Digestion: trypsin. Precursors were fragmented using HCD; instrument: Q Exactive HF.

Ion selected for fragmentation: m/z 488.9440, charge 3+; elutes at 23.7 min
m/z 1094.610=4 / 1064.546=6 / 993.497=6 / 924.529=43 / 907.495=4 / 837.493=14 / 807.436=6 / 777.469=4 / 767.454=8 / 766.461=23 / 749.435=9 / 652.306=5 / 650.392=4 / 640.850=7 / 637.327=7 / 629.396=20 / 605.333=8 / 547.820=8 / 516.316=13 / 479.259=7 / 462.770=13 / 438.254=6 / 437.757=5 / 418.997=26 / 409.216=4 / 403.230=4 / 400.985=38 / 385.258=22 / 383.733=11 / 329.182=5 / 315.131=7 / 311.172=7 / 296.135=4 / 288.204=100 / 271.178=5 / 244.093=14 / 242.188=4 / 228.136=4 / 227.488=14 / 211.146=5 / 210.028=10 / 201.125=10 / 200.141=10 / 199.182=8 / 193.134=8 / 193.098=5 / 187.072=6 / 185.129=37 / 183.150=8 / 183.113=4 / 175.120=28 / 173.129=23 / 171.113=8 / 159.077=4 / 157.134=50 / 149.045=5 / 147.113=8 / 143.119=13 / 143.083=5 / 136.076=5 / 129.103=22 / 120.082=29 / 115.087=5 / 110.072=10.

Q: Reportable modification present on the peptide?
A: No modifications to list.

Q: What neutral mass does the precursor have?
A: Neutral mass = 3 × (m/z − 1.00728) = 1463.810 Da.

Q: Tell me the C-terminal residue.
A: Arginine, written R.

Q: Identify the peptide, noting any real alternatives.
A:
* LAADGISAHILDLR	high

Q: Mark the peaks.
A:
110.072: imm. H
115.087: int. AA-CO
143.083: int. AA
143.119: int. GI-CO
157.134: a2
159.077: int. SA
171.113: int. GI
173.129: int. IS-CO
175.120: y1
183.113: int. IS-H2O
185.129: b2
187.072: int. AD
201.125: int. IS
244.093: int. ADG
271.178: y2-NH3
288.204: y2
296.135: int. SAH
315.131: int. AADG
329.182: int. GISA
383.733: y6²⁺
403.230: y3
462.770: y8²⁺
479.259: int. HILD
516.316: y4
547.820: y10²⁺
605.333: y11²⁺
629.396: y5
640.850: y12²⁺
749.435: y6-NH3
766.461: y6
837.493: y7
907.495: y8-NH3
924.529: y8

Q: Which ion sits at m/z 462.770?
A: The peak at m/z 462.770 is assigned to y8²⁺, which represents the last 8 residues (SAHILDLR), charge 2+.

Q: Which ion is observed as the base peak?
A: At m/z 288.204 the ion is y2, which denotes the last 2 residues (LR), charge 1+.